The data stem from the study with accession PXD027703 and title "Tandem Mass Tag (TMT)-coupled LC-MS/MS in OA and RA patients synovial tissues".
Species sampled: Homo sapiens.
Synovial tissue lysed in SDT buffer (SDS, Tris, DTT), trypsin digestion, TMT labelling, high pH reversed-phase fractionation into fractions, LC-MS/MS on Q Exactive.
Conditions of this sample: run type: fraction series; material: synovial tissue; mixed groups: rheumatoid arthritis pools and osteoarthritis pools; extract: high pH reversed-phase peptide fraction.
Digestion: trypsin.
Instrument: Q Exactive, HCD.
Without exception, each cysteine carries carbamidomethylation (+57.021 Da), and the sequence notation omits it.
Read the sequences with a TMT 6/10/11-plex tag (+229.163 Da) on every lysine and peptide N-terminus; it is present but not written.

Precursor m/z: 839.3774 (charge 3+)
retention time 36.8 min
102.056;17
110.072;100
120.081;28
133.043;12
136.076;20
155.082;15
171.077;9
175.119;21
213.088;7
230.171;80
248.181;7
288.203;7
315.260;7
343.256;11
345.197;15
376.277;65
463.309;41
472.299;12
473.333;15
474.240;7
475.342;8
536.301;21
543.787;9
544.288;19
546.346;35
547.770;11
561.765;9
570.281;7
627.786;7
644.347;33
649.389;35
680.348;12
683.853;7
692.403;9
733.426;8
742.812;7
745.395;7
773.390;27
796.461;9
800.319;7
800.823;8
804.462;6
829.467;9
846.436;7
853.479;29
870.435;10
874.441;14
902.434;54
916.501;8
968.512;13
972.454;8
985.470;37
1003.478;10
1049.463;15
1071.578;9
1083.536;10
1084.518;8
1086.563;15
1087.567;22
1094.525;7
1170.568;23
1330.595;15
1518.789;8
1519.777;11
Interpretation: IEGDEEM[Oxidation]HCSDDGFWSK (prob. 0.99)
Chemical formula: C101[13C]8H160N24[15N]2O38S2
Backbone bonds with an ion: 15 of 16
From protein: Complement factor H (CFH, P08603)
Location: 184-200
Measured neutral mass: 2515.110 Da
Fragment annotation:
376.28	y1 +K
463.31	y2 +S
649.39	y3 +W
796.46	y4 +F
853.48	y5 +G
968.51	y6 +D
1083.54	y7 +D
1170.57	y8 +S
1330.60	y9 +C
343.26	b1 +I
472.30	b2 +E
644.35	b4 +GD
773.39	b5 +E
902.43	b6 +E
1049.46	b7 +M[Oxidation]
985.47	b7-CH4SO
315.26	a1
745.40	a5
874.44	a6
102.06	Imm-E
110.07	Imm-H
120.08	Imm-F
133.04	Imm-C(cam)
230.17	tag ion